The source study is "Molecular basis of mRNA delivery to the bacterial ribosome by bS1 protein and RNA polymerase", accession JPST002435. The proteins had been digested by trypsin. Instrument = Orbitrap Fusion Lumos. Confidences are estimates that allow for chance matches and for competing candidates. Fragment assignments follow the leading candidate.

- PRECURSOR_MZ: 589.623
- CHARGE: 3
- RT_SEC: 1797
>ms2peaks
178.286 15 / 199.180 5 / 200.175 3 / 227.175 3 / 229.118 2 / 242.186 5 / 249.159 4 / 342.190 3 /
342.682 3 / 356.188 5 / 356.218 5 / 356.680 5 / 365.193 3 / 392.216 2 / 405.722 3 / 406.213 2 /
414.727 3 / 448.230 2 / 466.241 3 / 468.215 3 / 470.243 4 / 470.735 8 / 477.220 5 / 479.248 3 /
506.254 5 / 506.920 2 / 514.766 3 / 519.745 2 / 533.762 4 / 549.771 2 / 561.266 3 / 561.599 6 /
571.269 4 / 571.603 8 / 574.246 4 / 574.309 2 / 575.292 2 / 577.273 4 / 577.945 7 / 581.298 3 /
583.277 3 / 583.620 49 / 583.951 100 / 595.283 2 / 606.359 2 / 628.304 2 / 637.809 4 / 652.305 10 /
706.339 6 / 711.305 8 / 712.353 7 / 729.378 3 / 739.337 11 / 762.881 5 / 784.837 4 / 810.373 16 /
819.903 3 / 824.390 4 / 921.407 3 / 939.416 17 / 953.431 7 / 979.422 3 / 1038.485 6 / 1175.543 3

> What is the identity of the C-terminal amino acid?
Arginine [R].

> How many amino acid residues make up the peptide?
It has 15 residues.

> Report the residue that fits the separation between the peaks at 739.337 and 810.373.
Here the gap is 71.036, a match for alanine (A) with its residue mass of 71.037.

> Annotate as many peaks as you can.
- int VE, 229.118
- b6-NH3^2, 356.680
- b6^2, 365.193
- b7-H2O^2, 405.722
- b7-NH3^2, 406.213
- b7^2, 414.727
- y3-H2O, 448.230
- y3, 466.241
- b8-H2O^2, 470.243
- b8-NH3^2, 470.735
- b8^2, 479.248
- b9-NH3^2, 506.254
- b9^2, 514.766
- y9^2, 519.745
- b10-NH3^2, 549.771
- b5-H2O, 574.309
- b5-NH3, 575.292
- y4-H2O, 577.273
- parent-H2O^3, 583.620
- parent-NH3^3, 583.951
- y4, 595.283
- y11^2, 637.809
- y5, 652.305
- y12^2, 706.339
- b6-NH3, 712.353
- b6, 729.378
- y6, 739.337
- y13^2, 762.881
- y7, 810.373
- y14^2, 819.903
- y8-H2O, 921.407
- y8, 939.416
- y9, 1038.485
- y10, 1175.543

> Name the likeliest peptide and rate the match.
{"QNLHVHVEASGEQYR": "99%"}